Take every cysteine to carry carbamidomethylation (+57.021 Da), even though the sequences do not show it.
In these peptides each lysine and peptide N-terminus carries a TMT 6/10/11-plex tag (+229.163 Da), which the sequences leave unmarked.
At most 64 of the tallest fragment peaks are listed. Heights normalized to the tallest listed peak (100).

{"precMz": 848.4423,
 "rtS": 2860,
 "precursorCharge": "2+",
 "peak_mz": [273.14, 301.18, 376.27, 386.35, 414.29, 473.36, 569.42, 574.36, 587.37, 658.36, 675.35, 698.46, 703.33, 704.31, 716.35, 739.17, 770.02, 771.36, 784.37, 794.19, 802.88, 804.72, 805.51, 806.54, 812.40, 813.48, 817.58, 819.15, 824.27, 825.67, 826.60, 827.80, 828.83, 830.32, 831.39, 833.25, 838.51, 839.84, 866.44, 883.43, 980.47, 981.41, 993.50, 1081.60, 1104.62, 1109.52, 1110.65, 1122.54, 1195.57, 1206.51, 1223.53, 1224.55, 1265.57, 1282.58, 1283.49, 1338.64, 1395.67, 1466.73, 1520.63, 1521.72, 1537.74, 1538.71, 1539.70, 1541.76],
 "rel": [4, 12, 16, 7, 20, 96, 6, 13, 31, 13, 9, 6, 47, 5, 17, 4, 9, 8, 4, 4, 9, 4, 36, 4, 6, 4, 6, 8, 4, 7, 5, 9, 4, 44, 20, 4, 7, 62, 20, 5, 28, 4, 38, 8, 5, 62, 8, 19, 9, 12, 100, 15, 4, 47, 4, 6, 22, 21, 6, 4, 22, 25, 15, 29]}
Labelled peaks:
376.27,y1
473.36,y2
587.37,y3
716.35,y4
830.32,y5
993.50,y6
1122.54,y7
1282.58,y8
1395.67,y9
301.18,b1
414.29,b2
574.36,b3
703.33,b4
866.44,b5
980.47,b6
1109.52,b7
1223.53,b8
569.42,y3-H2O
812.40,y5-H2O
1104.62,y7-H2O
1265.57,y8-NH3
1206.51,b8-NH3
273.14,a1
386.35,a2
675.35,a4
838.51,a5
1081.60,a7
1195.57,a8
839.84,precursor-H2O++
704.31,b4 M+1
831.39,y5 M+1
981.41,b6 M+1
1110.65,b7 M+1
1224.55,b8 M+1
1283.49,y8 M+1
Match: AICEYNENPK, almost certain
PTMs: only the fixed ones | Molecular formula: C68[13C]8H120N16[15N]2O23S | Calculated monoisotopic mass: 1694.8704 Da | Precursor error: -0.2 ppm | Intensity explained: 75% | Measured neutral mass: 1694.870 Da

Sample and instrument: The specimen is from Homo sapiens. Conditions of this sample: fraction: 18. Cleavage enzyme: trypsin. Fragmentation: CID; instrument: Orbitrap Fusion Lumos. Fragment masses are of low resolution, good to about 0.5 m/z.